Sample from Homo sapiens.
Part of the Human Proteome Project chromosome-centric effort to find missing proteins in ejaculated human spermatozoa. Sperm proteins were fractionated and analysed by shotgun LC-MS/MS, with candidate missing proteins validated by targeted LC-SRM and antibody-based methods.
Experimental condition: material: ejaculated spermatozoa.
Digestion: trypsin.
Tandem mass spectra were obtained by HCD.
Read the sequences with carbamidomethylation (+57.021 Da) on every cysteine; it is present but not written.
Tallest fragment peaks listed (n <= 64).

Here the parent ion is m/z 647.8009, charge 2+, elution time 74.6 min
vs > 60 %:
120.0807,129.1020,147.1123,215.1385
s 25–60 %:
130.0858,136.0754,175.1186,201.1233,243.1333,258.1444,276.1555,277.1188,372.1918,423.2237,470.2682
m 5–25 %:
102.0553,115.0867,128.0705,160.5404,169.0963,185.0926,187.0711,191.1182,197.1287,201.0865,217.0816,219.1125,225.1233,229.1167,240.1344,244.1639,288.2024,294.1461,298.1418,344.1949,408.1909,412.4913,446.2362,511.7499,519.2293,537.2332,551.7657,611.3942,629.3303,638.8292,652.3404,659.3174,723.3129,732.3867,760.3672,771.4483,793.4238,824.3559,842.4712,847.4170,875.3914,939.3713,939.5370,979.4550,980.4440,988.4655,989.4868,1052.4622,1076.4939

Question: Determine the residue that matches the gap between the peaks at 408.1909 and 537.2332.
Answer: The interval measures 129.0423 and matches glutamate (E), residue mass 129.0426.

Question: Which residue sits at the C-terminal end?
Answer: K (lysine).

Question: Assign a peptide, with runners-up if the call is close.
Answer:
* EILDTWENM(+15.99)K - 0.99

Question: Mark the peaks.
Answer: 102.0553 is a1, 129.1020 is y1-H2O, 130.0858 is y1-NH3, 147.1123 is y1, 215.1385 is a2, 225.1233 is b2-H2O, 243.1333 is b2, 277.1188 is y2-NH3, 294.1461 is y2, 408.1909 is y3, 519.2293 is y4-H2O, 537.2332 is y4, 723.3129 is y5, 824.3559 is y6, 875.3914 is y7-CH4SO, 939.3713 is y7, 988.4655 is y8-CH4SO, 1052.4622 is y8

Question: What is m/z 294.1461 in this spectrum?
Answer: m/z: 294.1461 | Ion: y2 | Description: the last 2 residues (MK), charge 1+